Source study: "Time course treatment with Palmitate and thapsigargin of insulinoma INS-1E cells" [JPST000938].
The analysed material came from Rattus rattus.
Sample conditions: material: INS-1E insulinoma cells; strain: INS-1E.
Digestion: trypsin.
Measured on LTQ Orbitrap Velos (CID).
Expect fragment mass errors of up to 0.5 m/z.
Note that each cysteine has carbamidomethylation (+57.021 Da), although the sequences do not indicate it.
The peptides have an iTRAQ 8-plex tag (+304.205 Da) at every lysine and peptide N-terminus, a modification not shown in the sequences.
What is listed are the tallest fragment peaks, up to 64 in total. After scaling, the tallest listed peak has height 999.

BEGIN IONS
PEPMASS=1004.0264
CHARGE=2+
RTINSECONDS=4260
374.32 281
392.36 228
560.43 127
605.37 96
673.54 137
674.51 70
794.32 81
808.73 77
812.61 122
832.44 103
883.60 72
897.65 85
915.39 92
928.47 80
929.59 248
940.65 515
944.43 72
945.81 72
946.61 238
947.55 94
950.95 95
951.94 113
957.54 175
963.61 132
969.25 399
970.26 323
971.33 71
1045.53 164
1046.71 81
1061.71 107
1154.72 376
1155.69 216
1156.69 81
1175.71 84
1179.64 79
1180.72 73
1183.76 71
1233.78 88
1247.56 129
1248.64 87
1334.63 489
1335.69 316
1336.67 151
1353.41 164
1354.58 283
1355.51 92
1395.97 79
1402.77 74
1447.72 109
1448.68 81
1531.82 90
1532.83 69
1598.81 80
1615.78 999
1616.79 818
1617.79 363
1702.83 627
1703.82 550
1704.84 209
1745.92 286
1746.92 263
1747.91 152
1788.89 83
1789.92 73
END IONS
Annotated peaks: 605.37 (y5), 832.44 (y7), 946.61 (y8), 1045.53 (y9), 1247.56 (y10), 1334.63 (y11), 1447.72 (y12), 1615.78 (y14), 808.73 (y14++), 392.36 (b1), 560.43 (b3), 673.54 (b4), 1061.71 (b7), 1175.71 (b8), 1402.77 (b10), 1531.82 (b11), 1745.92 (b13), 928.47 (y8-H2O), 1598.81 (y14-NH3), 944.43 (b6-H2O), 674.51 (b4 iso1), 947.55 (y8 iso1), 1046.71 (y9 iso1), 1248.64 (y10 iso1), 1335.69 (y11 iso1), 1448.68 (y12 iso1), 1532.83 (b11 iso1), 1616.79 (y14 iso1), 1746.92 (b13 iso1)
ID: SPAISW(+15.99)VNNLEVDSR
Est. probability: 70%
Lower-ranked matches: nothing close